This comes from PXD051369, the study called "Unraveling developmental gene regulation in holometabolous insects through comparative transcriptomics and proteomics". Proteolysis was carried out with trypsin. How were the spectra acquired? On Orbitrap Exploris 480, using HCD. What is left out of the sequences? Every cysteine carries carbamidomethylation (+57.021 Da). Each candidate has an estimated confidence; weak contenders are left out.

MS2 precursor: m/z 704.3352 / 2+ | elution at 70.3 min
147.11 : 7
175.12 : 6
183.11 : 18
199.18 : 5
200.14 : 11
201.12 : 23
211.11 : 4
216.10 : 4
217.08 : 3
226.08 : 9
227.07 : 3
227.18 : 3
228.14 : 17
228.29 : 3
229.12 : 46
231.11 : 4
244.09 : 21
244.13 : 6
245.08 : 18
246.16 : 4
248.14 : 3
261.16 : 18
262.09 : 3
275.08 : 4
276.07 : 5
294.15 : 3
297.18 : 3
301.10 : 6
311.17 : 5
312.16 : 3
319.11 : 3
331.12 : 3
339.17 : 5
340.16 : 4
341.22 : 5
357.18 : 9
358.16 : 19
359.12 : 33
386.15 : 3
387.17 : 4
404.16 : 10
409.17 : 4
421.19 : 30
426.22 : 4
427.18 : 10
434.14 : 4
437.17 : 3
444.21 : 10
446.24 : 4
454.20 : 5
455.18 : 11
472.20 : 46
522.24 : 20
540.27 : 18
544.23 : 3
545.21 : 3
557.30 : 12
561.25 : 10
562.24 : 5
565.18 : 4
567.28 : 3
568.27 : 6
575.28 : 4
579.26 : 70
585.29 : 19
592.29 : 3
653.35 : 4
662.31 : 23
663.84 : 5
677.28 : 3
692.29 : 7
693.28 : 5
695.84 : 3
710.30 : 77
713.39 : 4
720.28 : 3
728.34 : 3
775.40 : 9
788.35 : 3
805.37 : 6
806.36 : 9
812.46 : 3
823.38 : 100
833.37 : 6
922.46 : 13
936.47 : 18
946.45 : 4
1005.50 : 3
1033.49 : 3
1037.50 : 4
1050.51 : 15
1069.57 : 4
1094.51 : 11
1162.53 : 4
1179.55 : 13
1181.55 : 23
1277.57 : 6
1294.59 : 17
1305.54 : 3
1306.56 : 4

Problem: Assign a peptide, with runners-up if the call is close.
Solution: IDENILMGTCNK
Assignment confidence: 99%

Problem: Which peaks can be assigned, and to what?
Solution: 147.11 is y1 | 199.18 is int. IL-CO | 201.12 is a2 | 211.11 is b2-H2O | 216.10 is int. EN-CO | 217.08 is int. DE-CO | 226.08 is int. EN-H2O | 227.07 is int. DE-H2O | 227.18 is int. IL | 229.12 is b2 | 244.09 is int. EN | 244.13 is y2-NH3 | 245.08 is int. DE | 261.16 is y2 | 262.09 is int. TC | 275.08 is int. CN | 339.17 is int. ENI-H2O | 340.16 is b3-H2O | 341.22 is int. NIL | 357.18 is int. ENI | 358.16 is b3 | 359.12 is int. DEN | 404.16 is y3-NH3 | 421.19 is y3 | 444.21 is a4 | 454.20 is b4-H2O | 455.18 is b4-NH3 | 472.20 is b4 | 522.24 is y4 | 557.30 is a5 | 561.25 is y5-H2O | 567.28 is b5-H2O | 568.27 is b5-NH3 | 579.26 is y5 | 585.29 is b5 | 692.29 is y6-H2O | 710.30 is y6 | 805.37 is y7-H2O | 823.38 is y7 | 936.47 is y8 | 1033.49 is y9-NH3 | 1050.51 is y9 | 1162.53 is y10-NH3 | 1179.55 is y10 | 1294.59 is y11
Likely co-fragmented peptide: INSGDFISEAEAR (2+), giving 175.12 is y1 | 228.14 is b2 | 246.16 is y2 | 446.24 is y4 | 575.28 is y5 | 662.31 is y6 | 775.40 is y7 | 922.46 is y8 | 1094.51 is y10 | 1181.55 is y11